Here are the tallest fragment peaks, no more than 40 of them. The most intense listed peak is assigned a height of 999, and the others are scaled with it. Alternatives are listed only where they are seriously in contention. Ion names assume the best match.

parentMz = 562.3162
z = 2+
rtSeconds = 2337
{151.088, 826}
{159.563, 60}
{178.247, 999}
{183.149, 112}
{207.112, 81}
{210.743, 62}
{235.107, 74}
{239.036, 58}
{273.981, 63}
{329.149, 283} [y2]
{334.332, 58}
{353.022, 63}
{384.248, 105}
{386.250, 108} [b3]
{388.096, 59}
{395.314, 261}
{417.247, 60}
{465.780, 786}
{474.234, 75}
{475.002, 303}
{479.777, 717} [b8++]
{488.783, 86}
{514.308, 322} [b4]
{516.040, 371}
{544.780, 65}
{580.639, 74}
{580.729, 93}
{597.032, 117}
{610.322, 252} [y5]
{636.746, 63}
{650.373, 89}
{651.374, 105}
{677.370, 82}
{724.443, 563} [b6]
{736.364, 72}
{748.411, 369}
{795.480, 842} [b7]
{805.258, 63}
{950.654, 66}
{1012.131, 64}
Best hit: RTKQPIAYF
Confidence in the match: confident
Not ruled out: n/a
Calculated mass: 1122.6186 Da
Mass error: -0.7 ppm
Matched intensity: 34%
Backbone bonds with an ion: 5 of 8
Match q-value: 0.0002
Protein match: Sterile alpha motif domain-containing protein 9 (SAMD9, Q5K651)
Residues: 1473-1481
Organism: Homo sapiens

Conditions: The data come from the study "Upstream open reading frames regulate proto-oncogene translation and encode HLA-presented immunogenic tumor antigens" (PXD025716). This one is from Homo sapiens. Sample details: material: CD34-enriched hematopoietic progenitor cells from mobilized blood; clinical group: benign (no hematological malignancy); extract: HLA class I peptides (W6/32 immunoaffinity); method: nano-LC-MS/MS, Orbitrap Fusion Lumos, CID, positive. Which protease was used? None; the peptides were measured undigested. MS2 fragmentation method: CID.